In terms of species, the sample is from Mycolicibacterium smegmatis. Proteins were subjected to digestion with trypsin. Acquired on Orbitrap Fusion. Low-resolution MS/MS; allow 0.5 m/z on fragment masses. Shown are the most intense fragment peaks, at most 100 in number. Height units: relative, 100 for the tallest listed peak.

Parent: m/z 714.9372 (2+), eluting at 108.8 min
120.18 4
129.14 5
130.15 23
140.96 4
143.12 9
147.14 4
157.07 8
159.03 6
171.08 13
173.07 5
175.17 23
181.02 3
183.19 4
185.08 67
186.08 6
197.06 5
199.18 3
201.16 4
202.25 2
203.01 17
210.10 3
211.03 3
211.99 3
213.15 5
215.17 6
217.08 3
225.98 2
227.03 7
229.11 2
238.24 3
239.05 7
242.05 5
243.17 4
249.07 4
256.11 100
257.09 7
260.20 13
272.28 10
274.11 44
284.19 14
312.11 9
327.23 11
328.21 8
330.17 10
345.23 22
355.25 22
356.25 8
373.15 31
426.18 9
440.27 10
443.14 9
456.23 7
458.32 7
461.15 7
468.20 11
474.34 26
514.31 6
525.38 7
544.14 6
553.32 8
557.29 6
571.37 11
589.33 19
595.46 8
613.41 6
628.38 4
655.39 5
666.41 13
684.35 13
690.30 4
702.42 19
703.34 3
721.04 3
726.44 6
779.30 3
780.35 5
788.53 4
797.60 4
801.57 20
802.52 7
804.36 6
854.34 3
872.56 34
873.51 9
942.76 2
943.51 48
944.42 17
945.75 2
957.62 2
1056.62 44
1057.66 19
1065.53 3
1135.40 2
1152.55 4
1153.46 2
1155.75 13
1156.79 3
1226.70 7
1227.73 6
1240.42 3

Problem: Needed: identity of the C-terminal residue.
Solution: Residue: lysine (K).

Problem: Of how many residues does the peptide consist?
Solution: A total of 14 residues.

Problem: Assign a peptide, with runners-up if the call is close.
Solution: {"TTAVLAAVLDTLLK": "firm, 99%"}

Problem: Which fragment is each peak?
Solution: b3-H2O at 256.11, b2-H2O at 185.08, y9 at 943.51, b3 at 274.11, y10 at 1056.62, y8 at 872.56, b4 at 373.15, y4 at 474.34, y1-NH3 at 130.15, a2 at 175.17, y3-H2O or b4-H2O at 355.25, a4 at 345.23, y7 at 801.57, y6 at 702.42, y5 at 589.33, y10 13C at 1057.66, y9 13C at 944.42, b2 at 203.01, y6-H2O at 684.35, y2 at 260.20, y11 at 1155.75, b5-H2O at 468.20, y5-H2O at 571.37, y8 13C at 873.51, y7 13C at 802.52, y4-H2O at 456.23, y12 at 1226.70, a5 at 458.32, y12 13C at 1227.73, b6 at 557.29, y1-H2O at 129.14, b7 at 628.38, y1 at 147.14, y6 13C at 703.34, y11 13C at 1156.79

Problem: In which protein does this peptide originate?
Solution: Valine--tRNA ligase (valS, I7G5N8), residues 681 to 694.

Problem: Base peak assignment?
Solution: It is b3-H2O at m/z 256.11: the first 3 residues (TTA), charge 1+ after loss of water.